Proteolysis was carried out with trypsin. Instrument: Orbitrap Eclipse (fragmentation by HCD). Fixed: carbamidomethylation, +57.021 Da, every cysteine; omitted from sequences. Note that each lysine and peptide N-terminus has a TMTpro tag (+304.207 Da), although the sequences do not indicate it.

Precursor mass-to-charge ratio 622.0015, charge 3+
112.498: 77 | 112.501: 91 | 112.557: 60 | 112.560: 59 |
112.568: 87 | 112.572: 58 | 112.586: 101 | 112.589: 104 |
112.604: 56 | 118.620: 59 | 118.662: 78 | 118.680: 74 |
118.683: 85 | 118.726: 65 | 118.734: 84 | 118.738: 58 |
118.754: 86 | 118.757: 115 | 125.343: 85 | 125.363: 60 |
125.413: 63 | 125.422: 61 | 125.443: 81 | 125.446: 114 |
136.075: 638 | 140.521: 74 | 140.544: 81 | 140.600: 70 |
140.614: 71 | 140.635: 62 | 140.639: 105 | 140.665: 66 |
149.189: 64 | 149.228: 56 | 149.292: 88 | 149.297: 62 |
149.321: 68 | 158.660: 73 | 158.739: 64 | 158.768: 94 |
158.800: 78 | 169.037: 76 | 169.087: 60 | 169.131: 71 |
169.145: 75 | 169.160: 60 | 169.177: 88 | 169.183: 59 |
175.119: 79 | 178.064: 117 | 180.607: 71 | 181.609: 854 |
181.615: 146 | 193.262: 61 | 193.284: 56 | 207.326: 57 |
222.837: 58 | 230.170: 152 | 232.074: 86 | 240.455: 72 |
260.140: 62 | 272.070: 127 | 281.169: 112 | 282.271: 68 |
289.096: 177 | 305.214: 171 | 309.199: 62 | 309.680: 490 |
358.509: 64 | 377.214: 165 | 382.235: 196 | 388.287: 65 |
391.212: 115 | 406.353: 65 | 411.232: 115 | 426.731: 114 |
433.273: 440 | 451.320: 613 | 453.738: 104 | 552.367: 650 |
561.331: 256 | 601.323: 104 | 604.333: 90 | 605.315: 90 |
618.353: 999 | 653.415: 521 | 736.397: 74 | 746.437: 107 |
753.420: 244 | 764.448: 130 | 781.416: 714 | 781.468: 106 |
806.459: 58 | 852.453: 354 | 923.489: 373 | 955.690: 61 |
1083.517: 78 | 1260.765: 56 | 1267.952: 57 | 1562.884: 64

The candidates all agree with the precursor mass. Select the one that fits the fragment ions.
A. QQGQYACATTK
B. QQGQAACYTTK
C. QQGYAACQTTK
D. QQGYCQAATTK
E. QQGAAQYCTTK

C, peptide QQGYAACQTTK.

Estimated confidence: 0.99
Fragment annotation:
ion	m/z
b3	618.353
b4	781.416
y2	552.367
imm(Y)	136.075
y1	451.320
y3	653.415
b1	433.273
b6	923.489
b5	852.453
b2	561.331
a4	753.420
y4-H2O++	382.235
CQ internal	289.096
whole tag	305.214
y4-NH3	764.448
y4	781.468
b3-NH3	601.323
AC internal	232.074
b7	1083.517